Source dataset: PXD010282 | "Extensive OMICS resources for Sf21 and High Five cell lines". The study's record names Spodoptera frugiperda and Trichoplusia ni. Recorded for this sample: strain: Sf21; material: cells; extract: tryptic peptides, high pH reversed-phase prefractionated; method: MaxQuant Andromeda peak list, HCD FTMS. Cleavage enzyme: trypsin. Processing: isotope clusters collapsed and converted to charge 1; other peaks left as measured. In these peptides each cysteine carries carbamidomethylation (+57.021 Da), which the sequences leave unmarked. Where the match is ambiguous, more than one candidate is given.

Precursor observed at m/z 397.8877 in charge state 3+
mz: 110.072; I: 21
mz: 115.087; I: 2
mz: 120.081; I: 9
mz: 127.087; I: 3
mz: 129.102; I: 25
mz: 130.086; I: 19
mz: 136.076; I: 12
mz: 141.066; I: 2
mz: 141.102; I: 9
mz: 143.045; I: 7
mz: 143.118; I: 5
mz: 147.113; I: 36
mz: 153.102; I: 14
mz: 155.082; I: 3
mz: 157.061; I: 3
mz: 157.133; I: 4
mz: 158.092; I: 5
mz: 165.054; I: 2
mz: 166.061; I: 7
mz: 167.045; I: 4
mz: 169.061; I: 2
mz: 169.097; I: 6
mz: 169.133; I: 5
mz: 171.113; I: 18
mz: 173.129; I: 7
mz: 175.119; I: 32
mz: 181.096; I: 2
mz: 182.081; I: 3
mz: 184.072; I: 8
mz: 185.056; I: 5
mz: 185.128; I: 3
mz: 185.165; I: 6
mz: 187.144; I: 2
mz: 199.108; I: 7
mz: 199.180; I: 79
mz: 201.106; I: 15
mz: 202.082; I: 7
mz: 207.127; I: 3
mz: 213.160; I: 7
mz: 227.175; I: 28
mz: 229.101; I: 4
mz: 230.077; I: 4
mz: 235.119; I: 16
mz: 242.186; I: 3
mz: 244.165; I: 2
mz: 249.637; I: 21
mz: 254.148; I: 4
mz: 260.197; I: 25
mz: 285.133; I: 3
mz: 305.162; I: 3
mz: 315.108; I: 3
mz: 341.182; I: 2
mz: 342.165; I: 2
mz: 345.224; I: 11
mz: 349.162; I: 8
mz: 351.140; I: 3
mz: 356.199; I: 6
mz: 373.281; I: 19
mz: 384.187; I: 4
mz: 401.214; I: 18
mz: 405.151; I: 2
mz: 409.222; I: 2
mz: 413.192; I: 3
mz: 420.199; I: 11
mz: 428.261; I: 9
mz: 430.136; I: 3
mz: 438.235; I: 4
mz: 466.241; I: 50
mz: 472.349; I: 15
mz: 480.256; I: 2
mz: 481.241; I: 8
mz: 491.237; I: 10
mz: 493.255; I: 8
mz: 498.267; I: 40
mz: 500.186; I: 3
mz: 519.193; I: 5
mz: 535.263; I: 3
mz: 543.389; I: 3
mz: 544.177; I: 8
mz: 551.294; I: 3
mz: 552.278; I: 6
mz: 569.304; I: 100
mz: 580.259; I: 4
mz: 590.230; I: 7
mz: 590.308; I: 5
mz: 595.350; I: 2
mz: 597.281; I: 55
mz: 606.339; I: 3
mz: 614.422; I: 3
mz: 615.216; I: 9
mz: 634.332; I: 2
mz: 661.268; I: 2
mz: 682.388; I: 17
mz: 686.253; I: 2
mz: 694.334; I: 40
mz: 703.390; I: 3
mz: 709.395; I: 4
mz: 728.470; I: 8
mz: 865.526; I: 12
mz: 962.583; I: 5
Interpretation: NDPHNAAVLLK
Assignment confidence: very high, 99%
Not ruled out: none found
Calculated monoisotopic mass: 1190.6408 Da; Error: +0.4 ppm; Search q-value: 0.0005; Neutral mass: 1190.641 Da; Order not shown by the fragments: N1-D2
Fragment annotation: 147.11 (y1), 260.20 (y2), 129.10 (y1-H2O), 110.07 (imm H), 373.28 (y3), 130.09 (y1-NH3), 472.35 (y4), 865.53 (y8), 728.47 (y7), 202.08 (a2), 962.58 (y9), 230.08 (b2), 242.19 (y2-H2O), 543.39 (y5), 614.42 (y6), 187.14 (y3++)